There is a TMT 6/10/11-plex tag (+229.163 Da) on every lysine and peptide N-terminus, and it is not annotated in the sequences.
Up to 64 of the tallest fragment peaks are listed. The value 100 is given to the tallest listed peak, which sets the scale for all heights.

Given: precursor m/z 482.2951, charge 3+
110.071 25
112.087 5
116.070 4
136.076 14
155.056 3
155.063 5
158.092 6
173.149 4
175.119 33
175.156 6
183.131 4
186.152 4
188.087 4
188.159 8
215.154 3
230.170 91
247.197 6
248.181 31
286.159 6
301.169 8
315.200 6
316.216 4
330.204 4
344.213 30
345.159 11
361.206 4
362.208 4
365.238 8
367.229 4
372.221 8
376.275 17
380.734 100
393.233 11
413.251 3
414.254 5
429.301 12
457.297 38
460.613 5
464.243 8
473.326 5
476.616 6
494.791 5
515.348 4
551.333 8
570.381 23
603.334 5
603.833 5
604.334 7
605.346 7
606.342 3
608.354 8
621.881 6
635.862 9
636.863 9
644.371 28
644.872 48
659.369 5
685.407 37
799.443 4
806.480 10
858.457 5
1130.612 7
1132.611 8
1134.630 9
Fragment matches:
y1 +R 175.119
y4^2 +NNK 380.734
y6^2 +ID 494.791
y7^2 +I 551.333
b1 +N 344.213
b2 +I 457.297
b3 +I 570.381
b4 +D 685.407
b5 +N 799.443
y1-17 158.092
y2-17 515.348
y3-17^2 315.200
y4-17^2 372.221
y5-17 858.457
a1 316.216
a2 429.301
precursor-17^3 476.616
imm R-17 112.087
whole tag 230.170
Proposed peptide: NIIDNNKR [confident, 99%]
Mods: only the fixed ones
Molecular formula: C56[13C]8H111N17[15N]2O18
Theoretical neutral mass: 1443.8564 Da
Error: +4.9 ppm
Explained intensity: 52%
Source protein: Metacaspase-3 (MCA3, Q8ILT4)
Organism: Plasmodium falciparum
Observed mass: 1443.863 Da
Termini: one end was not made by the enzyme

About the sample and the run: organism=Plasmodium falciparum. Conditions of this sample: material: schizont-infected erythrocytes; genotype: PfAIP-2xFKBP-GFP with mCherry-FRB-BirA* ligase; extract: streptavidin enrichment of biotinylated proteins; method: TMT labelling, nanoLC-MS/MS Q Exactive Plus, positive DDA; mixed samples: rapalog-treated and untreated. The digesting enzyme was trypsin.